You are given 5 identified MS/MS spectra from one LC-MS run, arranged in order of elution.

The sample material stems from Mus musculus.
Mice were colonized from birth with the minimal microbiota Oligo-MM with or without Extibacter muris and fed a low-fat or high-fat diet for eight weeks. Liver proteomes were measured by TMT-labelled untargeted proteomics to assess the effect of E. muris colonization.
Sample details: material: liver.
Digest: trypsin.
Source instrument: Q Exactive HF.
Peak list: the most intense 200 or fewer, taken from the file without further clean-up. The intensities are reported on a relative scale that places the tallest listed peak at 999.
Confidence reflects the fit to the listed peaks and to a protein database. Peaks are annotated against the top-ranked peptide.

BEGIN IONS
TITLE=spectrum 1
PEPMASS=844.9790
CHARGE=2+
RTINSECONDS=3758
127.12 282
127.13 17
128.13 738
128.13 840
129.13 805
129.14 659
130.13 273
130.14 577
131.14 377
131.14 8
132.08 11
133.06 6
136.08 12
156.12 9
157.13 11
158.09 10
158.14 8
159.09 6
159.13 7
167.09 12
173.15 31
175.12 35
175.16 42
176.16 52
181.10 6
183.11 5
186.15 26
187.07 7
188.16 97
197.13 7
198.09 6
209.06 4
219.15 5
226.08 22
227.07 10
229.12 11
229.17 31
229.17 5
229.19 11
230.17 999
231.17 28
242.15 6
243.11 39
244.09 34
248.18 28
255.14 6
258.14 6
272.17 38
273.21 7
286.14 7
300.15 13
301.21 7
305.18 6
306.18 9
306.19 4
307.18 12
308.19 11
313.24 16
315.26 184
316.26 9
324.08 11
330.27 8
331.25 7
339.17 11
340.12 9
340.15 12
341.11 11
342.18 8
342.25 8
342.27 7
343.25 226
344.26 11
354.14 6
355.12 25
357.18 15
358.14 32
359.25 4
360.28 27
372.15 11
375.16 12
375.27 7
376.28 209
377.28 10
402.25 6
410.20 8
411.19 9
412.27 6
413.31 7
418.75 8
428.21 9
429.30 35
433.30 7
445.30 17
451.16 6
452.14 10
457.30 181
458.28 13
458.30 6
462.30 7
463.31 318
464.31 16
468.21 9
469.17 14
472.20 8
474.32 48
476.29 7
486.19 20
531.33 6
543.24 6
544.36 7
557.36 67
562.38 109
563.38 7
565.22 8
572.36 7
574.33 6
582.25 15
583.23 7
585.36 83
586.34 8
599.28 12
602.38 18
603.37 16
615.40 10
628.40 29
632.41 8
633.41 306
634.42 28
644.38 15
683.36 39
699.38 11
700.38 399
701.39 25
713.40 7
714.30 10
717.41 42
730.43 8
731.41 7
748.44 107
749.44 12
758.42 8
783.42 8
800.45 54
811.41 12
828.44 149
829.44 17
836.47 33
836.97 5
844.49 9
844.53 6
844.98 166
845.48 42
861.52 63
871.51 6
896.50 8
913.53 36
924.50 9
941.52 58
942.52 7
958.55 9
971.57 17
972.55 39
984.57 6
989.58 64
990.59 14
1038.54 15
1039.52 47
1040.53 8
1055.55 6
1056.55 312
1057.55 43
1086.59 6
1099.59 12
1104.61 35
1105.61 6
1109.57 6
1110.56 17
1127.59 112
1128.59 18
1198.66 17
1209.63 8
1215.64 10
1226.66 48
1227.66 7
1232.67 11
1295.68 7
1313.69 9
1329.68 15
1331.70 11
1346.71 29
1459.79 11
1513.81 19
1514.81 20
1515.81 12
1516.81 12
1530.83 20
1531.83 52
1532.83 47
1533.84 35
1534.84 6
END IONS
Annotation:
ion	m/z
reporter	127.12
reporter	127.13
reporter	128.13
reporter	128.13
reporter	129.13
reporter	129.14
reporter	130.13
reporter	130.14
reporter	131.14
reporter	131.14
int DA	187.07
int LD	229.12
cleaved tag	230.17
cleaved tag isotope	231.17
int QL	242.15
int NQ	243.11
int QD	244.09
int AVS	258.14
int DAV	286.14
int LDA	300.15
a1	315.26
a1 isotope	316.26
b1	343.25
b1 isotope	344.26
int DQL	357.18
int NQD	358.14
y1-NH3	359.25
int QDQ	372.15
y1	376.28
y1 isotope	377.28
int QLDA	428.21
a2	429.30
y2-H2O	445.30
b2	457.30
b2 isotope	458.30
y2	463.31
y2 isotope	464.31
int DQLD	472.20
int NQDQ	486.19
y3-H2O	544.36
a3	557.36
y3	562.38
y3 isotope	563.38
b3	585.36
y4-H2O	615.40
y4	633.41
y4 isotope	634.42
b4-NH3	683.36
b4	700.38
b4 isotope	701.39
y5-H2O	730.43
y5-NH3	731.41
y5	748.44
y5 isotope	749.44
a5	800.45
b5-NH3	811.41
b5	828.44
b5 isotope	829.44
precursor-NH3++	836.47
precursor-NH3++ isotope	836.97
precursor++	844.98
precursor++ isotope	845.48
y6	861.52
a6	913.53
b6-NH3	924.50
b6	941.52
b6 isotope	942.52
y7-H2O	971.57
y7-NH3	972.55
y7	989.58
y7 isotope	990.59
b7-H2O	1038.54
b7-NH3	1039.52
b7-NH3 isotope	1040.53
b7	1056.55
b7 isotope	1057.55
y8-H2O	1086.59
a8	1099.59
y8	1104.61
y8 isotope	1105.61
b8-H2O	1109.57
b8-NH3	1110.56
b8	1127.59
b8 isotope	1128.59
a9	1198.66
b9-NH3	1209.63
y9-NH3	1215.64
b9	1226.66
b9 isotope	1227.66
y9	1232.67
b10-H2O	1295.68
b10	1313.69
y10-NH3	1329.68
y10	1346.71
Peptide: (+229.16)-LNQDQLDAVSK(+229.16) - 0.99
Monoisotopic mass: 1687.9510 Da; Backbone bonds with an ion: 10 of 10

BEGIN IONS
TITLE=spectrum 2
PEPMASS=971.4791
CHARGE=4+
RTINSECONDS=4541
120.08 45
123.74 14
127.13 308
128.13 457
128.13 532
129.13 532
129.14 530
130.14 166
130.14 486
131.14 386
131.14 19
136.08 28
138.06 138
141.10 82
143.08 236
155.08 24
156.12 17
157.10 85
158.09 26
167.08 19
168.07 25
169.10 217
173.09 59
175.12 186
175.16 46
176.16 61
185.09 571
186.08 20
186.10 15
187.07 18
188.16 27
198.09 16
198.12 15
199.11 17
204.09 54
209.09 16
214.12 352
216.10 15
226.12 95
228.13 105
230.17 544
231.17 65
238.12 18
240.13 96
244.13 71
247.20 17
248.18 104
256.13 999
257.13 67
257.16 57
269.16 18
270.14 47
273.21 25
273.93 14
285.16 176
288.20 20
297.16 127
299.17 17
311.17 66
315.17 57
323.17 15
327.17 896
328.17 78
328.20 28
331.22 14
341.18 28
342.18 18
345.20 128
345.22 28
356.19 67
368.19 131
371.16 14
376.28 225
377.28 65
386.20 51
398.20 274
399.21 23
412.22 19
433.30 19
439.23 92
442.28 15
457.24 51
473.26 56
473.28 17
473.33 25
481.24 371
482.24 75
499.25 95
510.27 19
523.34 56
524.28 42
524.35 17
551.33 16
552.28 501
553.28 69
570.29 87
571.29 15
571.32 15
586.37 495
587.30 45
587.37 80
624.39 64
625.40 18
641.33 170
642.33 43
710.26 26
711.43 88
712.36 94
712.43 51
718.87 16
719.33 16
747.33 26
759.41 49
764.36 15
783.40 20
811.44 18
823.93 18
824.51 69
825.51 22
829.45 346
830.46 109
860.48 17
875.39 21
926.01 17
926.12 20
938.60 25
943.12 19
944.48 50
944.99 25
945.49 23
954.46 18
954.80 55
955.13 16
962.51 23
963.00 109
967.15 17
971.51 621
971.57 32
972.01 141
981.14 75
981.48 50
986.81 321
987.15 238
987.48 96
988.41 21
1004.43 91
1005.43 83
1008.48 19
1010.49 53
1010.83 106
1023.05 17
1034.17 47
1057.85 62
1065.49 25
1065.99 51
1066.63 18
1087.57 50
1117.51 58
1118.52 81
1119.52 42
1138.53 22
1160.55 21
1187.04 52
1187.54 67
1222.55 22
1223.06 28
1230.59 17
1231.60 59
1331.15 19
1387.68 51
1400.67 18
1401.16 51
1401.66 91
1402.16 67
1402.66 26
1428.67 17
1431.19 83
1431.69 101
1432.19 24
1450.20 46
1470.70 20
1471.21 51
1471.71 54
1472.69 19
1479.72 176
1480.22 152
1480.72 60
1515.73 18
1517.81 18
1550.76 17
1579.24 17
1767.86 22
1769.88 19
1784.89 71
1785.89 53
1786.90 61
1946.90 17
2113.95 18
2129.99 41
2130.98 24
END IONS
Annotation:
ion	m/z
reporter	127.13
reporter	128.13
reporter	128.13
reporter	129.13
reporter	129.14
reporter	130.14
reporter	130.14
reporter	131.14
reporter	131.14
int AP-CO	141.10
int AA	143.08
int AT-H2O	155.08
a2	157.10
y1-NH3	158.09
b2-H2O	167.08
int AP	169.10
int AT	173.09
y1	175.12
b2	185.09
b2 isotope	186.10
int GE	187.07
int AAA	214.12
int AAT-H2O	226.12
a3	228.13
cleaved tag	230.17
cleaved tag isotope	231.17
b3-H2O	238.12
int AAP	240.13
int AAT	244.13
b3	256.13
b3 isotope	257.13
int AAAA	285.16
y2	288.20
a4	299.17
int AAAP	311.17
int AAAT	315.17
b4	327.17
b4 isotope	328.17
y3-NH3	328.20
y3	345.22
b5	398.20
b5 isotope	399.21
y4	473.28
b6-H2O	481.24
b6-H2O isotope	482.24
b6	499.25
b7-H2O	552.28
b7-H2O isotope	553.28
b7	570.29
b7 isotope	571.29
y5	586.37
y5 isotope	587.37
b8	641.33
b8 isotope	642.33
b9	712.36
y11++	759.41
b10	783.40
y7-H2O	811.44
y12++	823.93
y7	829.45
y7 isotope	830.46
y8	944.48
y14++	944.99
y14++ isotope	945.49
y25+++	954.46
y25+++ isotope	954.80
y25+++ 2nd isotope	955.13
y26+++	986.81
y26+++ isotope	987.15
y26+++ 2nd isotope	987.48
y27+++	1010.49
y27+++ isotope	1010.83
y15++	1023.05
y28+++	1034.17
y29+++	1057.85
y16++	1087.57
y10	1160.55
y24++	1387.68
y25++	1431.19
y25++ isotope	1431.69
y25++ 2nd isotope	1432.19
y26-H2O++	1470.70
y26-NH3++	1471.21
y26-NH3++ isotope	1471.71
y26++	1479.72
y26++ isotope	1480.22
y26++ 2nd isotope	1480.72
y11	1517.81
y28++	1550.76
y34-H2O++	1769.88
Peptide: (+42.01)-AAAAATAAAAAAPSGGGGGGEEERLEEK(+229.16)SEDQDLQGLR - 0.99
Monoisotopic mass: 3881.8830 Da; Backbone bonds with an ion: 26 of 37

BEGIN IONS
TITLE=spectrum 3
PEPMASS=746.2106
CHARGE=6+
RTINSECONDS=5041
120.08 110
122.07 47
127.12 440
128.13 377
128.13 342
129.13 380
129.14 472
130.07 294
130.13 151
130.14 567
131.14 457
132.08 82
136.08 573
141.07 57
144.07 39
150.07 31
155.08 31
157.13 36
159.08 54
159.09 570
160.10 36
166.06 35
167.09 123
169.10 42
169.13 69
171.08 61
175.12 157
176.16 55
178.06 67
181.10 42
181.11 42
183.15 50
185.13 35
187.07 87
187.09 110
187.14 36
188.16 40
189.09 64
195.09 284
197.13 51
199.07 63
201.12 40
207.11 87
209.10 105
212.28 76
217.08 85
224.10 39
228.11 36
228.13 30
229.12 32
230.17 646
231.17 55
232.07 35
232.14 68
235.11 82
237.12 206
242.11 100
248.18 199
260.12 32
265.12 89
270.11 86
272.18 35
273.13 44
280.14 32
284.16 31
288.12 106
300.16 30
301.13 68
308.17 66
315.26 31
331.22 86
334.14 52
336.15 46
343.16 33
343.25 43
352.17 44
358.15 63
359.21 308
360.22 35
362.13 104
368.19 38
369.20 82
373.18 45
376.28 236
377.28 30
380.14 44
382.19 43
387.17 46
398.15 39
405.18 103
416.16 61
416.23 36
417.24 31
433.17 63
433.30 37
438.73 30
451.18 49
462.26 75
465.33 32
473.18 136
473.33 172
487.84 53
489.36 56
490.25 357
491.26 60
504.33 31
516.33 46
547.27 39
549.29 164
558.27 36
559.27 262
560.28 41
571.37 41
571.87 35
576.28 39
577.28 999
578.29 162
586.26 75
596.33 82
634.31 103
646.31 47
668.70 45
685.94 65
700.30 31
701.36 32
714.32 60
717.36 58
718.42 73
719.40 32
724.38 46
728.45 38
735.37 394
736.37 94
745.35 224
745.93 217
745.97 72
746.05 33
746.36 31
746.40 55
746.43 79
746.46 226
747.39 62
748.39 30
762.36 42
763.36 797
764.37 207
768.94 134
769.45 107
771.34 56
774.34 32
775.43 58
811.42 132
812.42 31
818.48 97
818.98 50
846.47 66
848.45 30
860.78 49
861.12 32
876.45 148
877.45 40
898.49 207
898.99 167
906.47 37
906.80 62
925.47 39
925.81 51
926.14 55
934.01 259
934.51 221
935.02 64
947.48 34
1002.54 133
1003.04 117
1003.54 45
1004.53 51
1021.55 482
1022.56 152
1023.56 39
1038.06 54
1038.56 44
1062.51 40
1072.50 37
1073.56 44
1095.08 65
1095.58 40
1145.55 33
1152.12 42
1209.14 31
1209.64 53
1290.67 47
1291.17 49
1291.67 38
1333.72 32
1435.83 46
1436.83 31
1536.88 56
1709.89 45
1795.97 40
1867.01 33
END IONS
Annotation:
ion	m/z
reporter	127.12
reporter	128.13
reporter	128.13
reporter	129.13
reporter	129.14
reporter	130.13
reporter	130.14
reporter	131.14
immonium Y	136.08
int AS-H2O	141.07
int IA-CO	157.13
int AS	159.08
immonium W	159.09
immonium W isotope	160.10
int GH-CO	167.09
int ST-H2O	171.08
y1	175.12
int AH-CO	181.11
int IA	185.13
int AD	187.07
int ST	189.09
int GH	195.09
int DT-H2O	199.07
int VT	201.12
int YA-CO	207.11
int AH	209.10
int DT	217.08
int IN	228.13
int DI	229.12
cleaved tag	230.17
cleaved tag isotope	231.17
int AC(+57.02)	232.07
y2	232.14
int YA	235.11
int TY-CO	237.12
int AST-H2O	242.11
int AST	260.12
int TY	265.12
int ADT-H2O	270.11
int HY-CO	273.13
int AHA	280.14
int ADT	288.12
int IAD	300.16
int HY	301.13
int IGH	308.17
a1	331.22
int TYA	336.15
int DIN	343.16
y3-NH3	352.17
int GHY	358.15
b1	359.21
b1 isotope	360.22
int DTY-H2O	362.13
y3	369.20
int DTY	380.14
int HYD	416.16
int ADTY	451.18
a2	462.26
int GHYD	473.18
b2	490.25
b2 isotope	491.26
int TGK(+229.16)	516.33
a3	549.29
b3-H2O	559.27
b3-H2O isotope	560.28
b3	577.28
b3 isotope	578.29
y6	596.33
y17+++	668.70
y12++	718.42
y7	724.38
a4	735.37
a4 isotope	736.37
b4	763.36
b4 isotope	764.37
y13++	768.94
y13++ isotope	769.45
y8	811.42
y8 isotope	812.42
y14++	818.48
y14++ isotope	818.98
a5	848.45
y22+++	860.78
y22+++ isotope	861.12
b5	876.45
b5 isotope	877.45
y15++	898.49
y15++ isotope	898.99
y23+++	906.47
y23+++ isotope	906.80
y24+++	925.47
y24+++ isotope	925.81
y24+++ 2nd isotope	926.14
y16++	934.01
y16++ isotope	934.51
y16++ 2nd isotope	935.02
b6	947.48
y17++	1002.54
y17++ isotope	1003.04
y17++ 2nd isotope	1003.54
y10-NH3	1004.53
y10	1021.55
y10 isotope	1022.56
y10 2nd isotope	1023.56
y18++	1038.06
y18++ isotope	1038.56
b7	1062.51
y19++	1095.08
y19++ isotope	1095.58
b8-H2O	1145.55
y21++	1209.14
y21++ isotope	1209.64
y22++	1290.67
y22++ isotope	1291.17
y22++ 2nd isotope	1291.67
y12	1435.83
y12 isotope	1436.83
y13	1536.88
y15	1795.97
y16	1867.01
Peptide: (+229.16)-EMSWIADTYASTIGHYDINAHAC(+57.02)VTGK(+229.16)PISQGGIHGR - 0.99
Monoisotopic mass: 4471.2207 Da; Backbone bonds with an ion: 26 of 36

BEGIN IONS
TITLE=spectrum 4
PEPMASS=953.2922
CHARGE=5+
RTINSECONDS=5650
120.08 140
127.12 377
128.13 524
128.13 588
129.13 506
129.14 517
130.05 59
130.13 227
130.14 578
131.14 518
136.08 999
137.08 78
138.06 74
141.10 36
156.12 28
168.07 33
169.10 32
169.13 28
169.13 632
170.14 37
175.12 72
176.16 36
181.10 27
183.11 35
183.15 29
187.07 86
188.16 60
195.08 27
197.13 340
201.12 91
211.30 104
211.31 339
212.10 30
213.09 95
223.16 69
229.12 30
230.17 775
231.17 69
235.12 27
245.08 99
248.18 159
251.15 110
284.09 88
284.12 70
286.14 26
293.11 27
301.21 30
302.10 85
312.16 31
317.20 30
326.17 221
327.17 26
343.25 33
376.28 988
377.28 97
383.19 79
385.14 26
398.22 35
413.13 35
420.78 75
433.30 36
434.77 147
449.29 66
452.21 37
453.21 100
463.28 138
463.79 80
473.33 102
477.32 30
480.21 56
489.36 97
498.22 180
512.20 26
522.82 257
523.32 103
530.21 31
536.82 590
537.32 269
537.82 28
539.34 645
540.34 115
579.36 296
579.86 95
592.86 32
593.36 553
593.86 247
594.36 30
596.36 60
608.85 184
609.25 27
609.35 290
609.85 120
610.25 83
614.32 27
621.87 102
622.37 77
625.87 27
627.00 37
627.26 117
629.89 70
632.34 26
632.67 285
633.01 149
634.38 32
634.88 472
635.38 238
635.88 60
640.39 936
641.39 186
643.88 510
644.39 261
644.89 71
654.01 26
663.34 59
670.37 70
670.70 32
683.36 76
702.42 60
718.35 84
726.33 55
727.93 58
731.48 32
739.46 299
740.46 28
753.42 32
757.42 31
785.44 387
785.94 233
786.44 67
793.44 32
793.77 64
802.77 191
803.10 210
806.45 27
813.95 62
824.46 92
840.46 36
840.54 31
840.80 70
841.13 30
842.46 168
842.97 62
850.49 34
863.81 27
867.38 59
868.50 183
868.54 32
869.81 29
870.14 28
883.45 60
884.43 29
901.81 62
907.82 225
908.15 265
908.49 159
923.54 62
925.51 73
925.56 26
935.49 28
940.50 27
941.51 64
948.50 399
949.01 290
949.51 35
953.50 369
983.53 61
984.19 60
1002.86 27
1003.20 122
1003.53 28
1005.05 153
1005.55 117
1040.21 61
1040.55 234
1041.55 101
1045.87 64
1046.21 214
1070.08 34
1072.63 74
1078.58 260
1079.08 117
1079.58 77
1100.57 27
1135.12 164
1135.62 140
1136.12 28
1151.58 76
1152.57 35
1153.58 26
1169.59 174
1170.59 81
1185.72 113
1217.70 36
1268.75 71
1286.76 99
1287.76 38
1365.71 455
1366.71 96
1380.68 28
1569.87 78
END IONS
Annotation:
ion	m/z
immonium F	120.08
reporter	127.12
reporter	128.13
reporter	128.13
reporter	129.13
reporter	129.14
reporter	130.13
reporter	130.14
reporter	131.14
immonium Y	136.08
immonium Y isotope	137.08
int PA-CO	141.10
int PA	169.10
int VP-CO	169.13
int VP-CO isotope	170.14
int IS-H2O	183.11
int AD	187.07
int VP	197.13
int IS	201.12
int GGP	212.10
int PD	213.09
int LH-CO	223.16
int DI	229.12
cleaved tag	230.17
cleaved tag isotope	231.17
int DE	245.08
int LH	251.15
int EGD-H2O	284.09
int PAD	284.12
int VEG	286.14
int EY	293.11
int EGD	302.10
b1	317.20
int PDI	326.17
int PDI isotope	327.17
y1	376.28
y1 isotope	377.28
int GPDI	383.19
int FLH	398.22
b4++	434.77
int HISD	453.21
b5++	463.28
b5++ isotope	463.79
int PVEGD	498.22
b6++	536.82
b6++ isotope	537.32
b6++ 2nd isotope	537.82
y2	539.34
y2 isotope	540.34
b7++	593.36
b7++ isotope	593.86
b7++ 2nd isotope	594.36
y3-H2O	622.37
int PVEGDE	627.26
b15+++	632.67
b15+++ isotope	633.01
b8-H2O++	634.88
b8-H2O++ isotope	635.38
b8-H2O++ 2nd isotope	635.88
y3	640.39
y3 isotope	641.39
b8++	643.88
b8++ isotope	644.39
b8++ 2nd isotope	644.89
b16+++	670.37
b16+++ isotope	670.70
y10++	683.36
b10++	727.93
b3	731.48
y4	739.46
y4 isotope	740.46
b11++	785.44
b11++ isotope	785.94
b11++ 2nd isotope	786.44
b19+++	802.77
b19+++ isotope	803.10
b12++	813.95
b20+++	840.46
a4	840.54
b20+++ isotope	840.80
b20+++ 2nd isotope	841.13
b13++	842.46
b13++ isotope	842.97
y5-H2O	850.49
y5	868.50
b4	868.54
b22+++	907.82
b22+++ isotope	908.15
b22+++ 2nd isotope	908.49
b5	925.56
b15++	948.50
b15++ isotope	949.01
b15++ 2nd isotope	949.51
y6	983.53
b25+++	1002.86
b16++	1005.05
b16++ isotope	1005.55
y7	1040.55
y7 isotope	1041.55
b26+++	1045.87
b26+++ isotope	1046.21
b17-NH3++	1070.08
b6	1072.63
b17++	1078.58
b17++ isotope	1079.08
b17++ 2nd isotope	1079.58
b18++	1135.12
b18++ isotope	1135.62
b18++ 2nd isotope	1136.12
y8-H2O	1151.58
y8-H2O isotope	1152.57
y8-H2O 2nd isotope	1153.58
y8	1169.59
y8 isotope	1170.59
b7	1185.72
b8-H2O	1268.75
b8	1286.76
b8 isotope	1287.76
y10	1365.71
y10 isotope	1366.71
b11	1569.87
Peptide: (+229.16)-SK(+229.16)GHGFITPADGGPDIFLHISDVEGEYVPVEGDEVTYK(+229.16) - 0.99
Monoisotopic mass: 4761.4423 Da; Backbone bonds with an ion: 29 of 37

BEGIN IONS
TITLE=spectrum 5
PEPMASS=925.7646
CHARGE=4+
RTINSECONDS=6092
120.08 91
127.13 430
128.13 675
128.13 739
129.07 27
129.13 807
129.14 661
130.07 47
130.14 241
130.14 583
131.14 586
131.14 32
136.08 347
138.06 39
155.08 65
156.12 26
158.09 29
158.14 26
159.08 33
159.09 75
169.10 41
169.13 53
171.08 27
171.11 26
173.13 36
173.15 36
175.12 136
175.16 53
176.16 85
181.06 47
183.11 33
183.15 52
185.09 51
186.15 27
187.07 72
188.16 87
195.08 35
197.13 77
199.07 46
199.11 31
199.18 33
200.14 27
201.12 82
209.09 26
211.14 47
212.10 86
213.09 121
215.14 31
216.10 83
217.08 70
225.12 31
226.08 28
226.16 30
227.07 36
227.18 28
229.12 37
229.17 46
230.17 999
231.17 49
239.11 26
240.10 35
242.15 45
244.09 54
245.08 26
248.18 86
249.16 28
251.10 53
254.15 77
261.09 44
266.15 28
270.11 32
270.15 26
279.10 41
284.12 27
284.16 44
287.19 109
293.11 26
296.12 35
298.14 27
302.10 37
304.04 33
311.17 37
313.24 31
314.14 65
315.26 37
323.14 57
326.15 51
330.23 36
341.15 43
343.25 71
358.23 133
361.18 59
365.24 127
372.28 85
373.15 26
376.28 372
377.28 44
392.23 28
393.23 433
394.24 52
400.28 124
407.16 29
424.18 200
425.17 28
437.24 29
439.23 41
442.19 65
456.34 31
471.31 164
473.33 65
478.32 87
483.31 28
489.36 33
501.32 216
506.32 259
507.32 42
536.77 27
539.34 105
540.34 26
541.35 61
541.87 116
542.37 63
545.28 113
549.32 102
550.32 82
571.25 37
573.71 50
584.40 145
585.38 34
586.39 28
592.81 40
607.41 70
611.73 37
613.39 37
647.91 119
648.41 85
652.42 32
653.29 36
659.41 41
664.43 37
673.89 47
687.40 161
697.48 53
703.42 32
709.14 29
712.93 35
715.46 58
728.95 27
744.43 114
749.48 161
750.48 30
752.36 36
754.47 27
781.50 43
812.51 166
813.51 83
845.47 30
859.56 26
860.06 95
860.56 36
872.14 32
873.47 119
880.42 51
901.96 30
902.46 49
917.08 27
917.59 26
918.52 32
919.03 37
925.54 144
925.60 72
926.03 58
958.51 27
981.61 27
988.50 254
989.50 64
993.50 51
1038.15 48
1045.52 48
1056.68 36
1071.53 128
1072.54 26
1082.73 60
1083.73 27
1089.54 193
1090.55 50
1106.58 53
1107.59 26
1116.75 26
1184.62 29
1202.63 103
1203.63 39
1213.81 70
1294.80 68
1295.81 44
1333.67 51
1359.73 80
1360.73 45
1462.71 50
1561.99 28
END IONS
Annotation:
ion	m/z
reporter	127.13
reporter	128.13
reporter	128.13
reporter	129.13
reporter	129.14
reporter	130.14
reporter	130.14
reporter	131.14
reporter	131.14
immonium Y	136.08
immonium W	159.09
cleaved tag	230.17
cleaved tag isotope	231.17
b1	287.19
int GED	302.10
int ENP-H2O	323.14
int ENP	341.15
a2	372.28
int WGE	373.15
y1	376.28
y1 isotope	377.28
b2	400.28
a3	473.33
b3-H2O	483.31
b3	501.32
y9+++	573.71
y10+++	611.73
y4-H2O	613.39
a4	659.41
b4	687.40
b5	744.43
a6	845.47
y9++	860.06
y9++ isotope	860.56
b6	873.47
y10++	917.08
y10++ isotope	917.59
y11++	981.61
b7	988.50
b7 isotope	989.50
y12++	1038.15
b8-H2O	1071.53
b8-H2O isotope	1072.54
b8	1089.54
b8 isotope	1090.55
b9-H2O	1184.62
b9	1202.63
b9 isotope	1203.63
b10	1333.67
b11	1462.71
Peptide: (+229.16)-GITWGEDTLMEYLENPK(+229.16)K(+229.16)YIPGTK(+229.16) - 0.99
Monoisotopic mass: 3699.0405 Da; Backbone bonds with an ion: 16 of 23